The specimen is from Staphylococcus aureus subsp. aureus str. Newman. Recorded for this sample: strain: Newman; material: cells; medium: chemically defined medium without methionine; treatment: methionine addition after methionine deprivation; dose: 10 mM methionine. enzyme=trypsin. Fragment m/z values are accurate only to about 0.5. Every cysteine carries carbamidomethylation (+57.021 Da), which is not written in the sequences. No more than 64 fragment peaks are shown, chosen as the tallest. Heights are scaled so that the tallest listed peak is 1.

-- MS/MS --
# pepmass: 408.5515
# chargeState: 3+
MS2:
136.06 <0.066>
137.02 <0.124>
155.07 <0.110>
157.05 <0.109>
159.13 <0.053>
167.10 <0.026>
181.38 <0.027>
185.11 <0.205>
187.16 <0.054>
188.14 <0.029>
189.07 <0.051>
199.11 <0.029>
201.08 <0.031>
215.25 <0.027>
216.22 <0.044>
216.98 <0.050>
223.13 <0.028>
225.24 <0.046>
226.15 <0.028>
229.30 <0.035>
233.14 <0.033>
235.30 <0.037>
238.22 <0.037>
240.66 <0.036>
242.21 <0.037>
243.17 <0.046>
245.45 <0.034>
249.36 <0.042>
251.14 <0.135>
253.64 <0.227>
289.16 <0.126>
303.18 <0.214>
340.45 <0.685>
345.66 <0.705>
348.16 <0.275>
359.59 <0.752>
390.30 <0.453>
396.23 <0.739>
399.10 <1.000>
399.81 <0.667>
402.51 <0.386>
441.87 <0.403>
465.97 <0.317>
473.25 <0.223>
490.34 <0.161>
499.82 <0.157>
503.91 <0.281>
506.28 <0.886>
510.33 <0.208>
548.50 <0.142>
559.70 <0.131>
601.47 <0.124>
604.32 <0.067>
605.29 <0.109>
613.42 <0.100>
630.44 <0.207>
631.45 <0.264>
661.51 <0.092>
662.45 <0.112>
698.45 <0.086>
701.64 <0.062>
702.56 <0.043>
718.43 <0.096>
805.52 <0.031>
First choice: SVHPSPLSAYR(+10) - secure
Chemical formula: C48[13C]6H84N12[15N]4O16; Theoretical neutral mass: 1222.6334 Da; Bond coverage: 6 of 10; Taxon: Staphylococcus aureus
Peak assignments:
506.28	y4
359.59	b7++
348.16	y2
253.64	y4++
303.18	b6++
510.33	y9-H2O++
185.11	y1
605.29	b6
718.43	b7
136.06	imm Y
187.16	b2
159.13	a2
805.52	b8
167.10	y1-H2O